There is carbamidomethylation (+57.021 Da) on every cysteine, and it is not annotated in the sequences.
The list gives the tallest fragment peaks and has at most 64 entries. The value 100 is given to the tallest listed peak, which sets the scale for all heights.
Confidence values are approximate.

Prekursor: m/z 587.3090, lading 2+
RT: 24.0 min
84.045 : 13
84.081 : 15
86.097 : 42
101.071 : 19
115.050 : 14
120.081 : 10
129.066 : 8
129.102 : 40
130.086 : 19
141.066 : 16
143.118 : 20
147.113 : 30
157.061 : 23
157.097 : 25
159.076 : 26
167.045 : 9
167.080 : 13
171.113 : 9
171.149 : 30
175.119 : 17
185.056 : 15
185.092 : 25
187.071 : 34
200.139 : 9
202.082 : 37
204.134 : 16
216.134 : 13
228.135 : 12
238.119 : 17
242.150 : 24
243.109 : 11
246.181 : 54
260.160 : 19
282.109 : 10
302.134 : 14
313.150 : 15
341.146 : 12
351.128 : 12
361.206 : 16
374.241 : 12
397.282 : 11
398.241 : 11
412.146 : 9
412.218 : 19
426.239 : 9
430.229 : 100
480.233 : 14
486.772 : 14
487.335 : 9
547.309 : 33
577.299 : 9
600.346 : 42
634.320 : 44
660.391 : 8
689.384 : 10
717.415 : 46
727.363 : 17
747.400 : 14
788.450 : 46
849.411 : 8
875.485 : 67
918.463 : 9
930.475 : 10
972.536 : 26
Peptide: SNPSAGISVDVK [0.99]
PTMs: none
Formula: C49H84N14O19
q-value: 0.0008
Marked peaks: K-NH3 immonium 84.081 | L/I immonium 86.097 | y_1-H2O 129.102 | y_1-NH3 130.086 | y_1 147.113 | b_2-NH3 185.056 | b_2 202.082 | int(AGI) 242.150 | y_2 246.181 | b_3-NH3 282.109 | int(SVD) 302.134 | int(PSAG) 313.150 | y_3 361.206 | y_10^2 486.772 | y_5 547.309 | y_6 660.391 | y_7 717.415 | y_8 788.450 | y_9 875.485 | y_10 972.536

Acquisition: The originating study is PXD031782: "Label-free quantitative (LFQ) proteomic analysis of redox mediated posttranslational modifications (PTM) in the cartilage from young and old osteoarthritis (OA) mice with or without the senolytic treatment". Sample origin: Mus musculus. Sample details: strain: C57BL/6; material: knee joint cartilage; health: osteoarthritis (anterior cruciate ligament transection). Proteolysis was carried out with trypsin. Which instrument? Q Exactive HF.